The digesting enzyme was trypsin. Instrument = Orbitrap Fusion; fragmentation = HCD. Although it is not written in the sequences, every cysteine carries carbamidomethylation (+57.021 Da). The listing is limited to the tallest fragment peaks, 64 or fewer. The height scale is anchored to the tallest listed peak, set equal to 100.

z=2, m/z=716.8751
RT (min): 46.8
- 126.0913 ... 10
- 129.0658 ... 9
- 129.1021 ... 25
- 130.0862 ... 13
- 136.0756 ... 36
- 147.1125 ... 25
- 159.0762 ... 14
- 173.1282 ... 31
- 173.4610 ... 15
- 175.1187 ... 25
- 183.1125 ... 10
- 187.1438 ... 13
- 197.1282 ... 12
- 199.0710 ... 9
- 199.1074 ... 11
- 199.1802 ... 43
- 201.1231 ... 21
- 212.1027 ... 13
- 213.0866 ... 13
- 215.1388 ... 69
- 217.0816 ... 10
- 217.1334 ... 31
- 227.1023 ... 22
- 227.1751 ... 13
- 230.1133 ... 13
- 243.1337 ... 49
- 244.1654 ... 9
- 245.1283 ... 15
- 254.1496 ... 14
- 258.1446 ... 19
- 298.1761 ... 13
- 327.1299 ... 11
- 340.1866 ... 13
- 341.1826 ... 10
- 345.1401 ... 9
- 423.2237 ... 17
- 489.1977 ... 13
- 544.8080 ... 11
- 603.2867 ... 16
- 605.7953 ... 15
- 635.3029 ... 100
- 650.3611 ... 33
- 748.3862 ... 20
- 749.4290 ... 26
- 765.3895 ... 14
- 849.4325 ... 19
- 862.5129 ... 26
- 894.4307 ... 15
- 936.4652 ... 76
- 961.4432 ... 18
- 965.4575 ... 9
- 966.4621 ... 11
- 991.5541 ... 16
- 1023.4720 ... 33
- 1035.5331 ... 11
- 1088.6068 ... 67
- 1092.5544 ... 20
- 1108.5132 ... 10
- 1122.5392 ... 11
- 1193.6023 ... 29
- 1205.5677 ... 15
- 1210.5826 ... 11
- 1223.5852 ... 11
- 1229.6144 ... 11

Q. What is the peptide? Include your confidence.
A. {"AGTDPELVYQAIR": "almost certain"}

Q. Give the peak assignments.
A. 129.07 b2, 136.08 imm Y, 175.12 y1, 212.10 b3-18, 230.11 b3, 327.13 b4-18, 340.19 PEL internal, 345.14 b4, 544.81 y9(2+), 650.36 y5, 749.43 y6, 862.51 y7, 991.55 y8, 1088.61 y9

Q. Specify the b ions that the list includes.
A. b2, b3 and b4.

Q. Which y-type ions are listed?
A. y1, y5, y6, y7, y8 and y9.

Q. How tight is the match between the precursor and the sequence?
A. Calculated m/z: 716.8752; error: -0.1 ppm.

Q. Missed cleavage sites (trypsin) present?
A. None present.